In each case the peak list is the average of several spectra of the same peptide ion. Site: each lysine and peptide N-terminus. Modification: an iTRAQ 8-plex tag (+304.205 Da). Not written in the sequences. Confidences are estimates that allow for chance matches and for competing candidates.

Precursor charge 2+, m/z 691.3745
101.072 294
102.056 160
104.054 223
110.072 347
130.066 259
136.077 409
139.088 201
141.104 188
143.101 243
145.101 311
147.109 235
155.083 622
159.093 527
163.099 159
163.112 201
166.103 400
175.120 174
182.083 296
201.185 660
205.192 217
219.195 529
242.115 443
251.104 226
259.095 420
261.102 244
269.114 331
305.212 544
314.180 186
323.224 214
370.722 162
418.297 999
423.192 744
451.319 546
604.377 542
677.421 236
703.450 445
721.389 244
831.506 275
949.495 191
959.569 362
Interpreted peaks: 182.083 is y1, 269.114 is y2, 423.192 is y4, 418.297 is b1, 604.377 is b2, 703.450 is b3, 831.506 is b4, 959.569 is b5, 251.104 is y2-H2O, 242.115 is int(PGS), 101.072 is immonium Q, 136.077 is immonium Y, 159.093 is immonium W, 305.212 is tag ion
Assignment: IWVQQPGSY
Certainty: secure, 99%
Calculated mass: 1380.7345 Da
Order not fixed by the main ion series: P6-G7

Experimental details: Organism: Escherichia coli. Peptide fragmentation: HCD.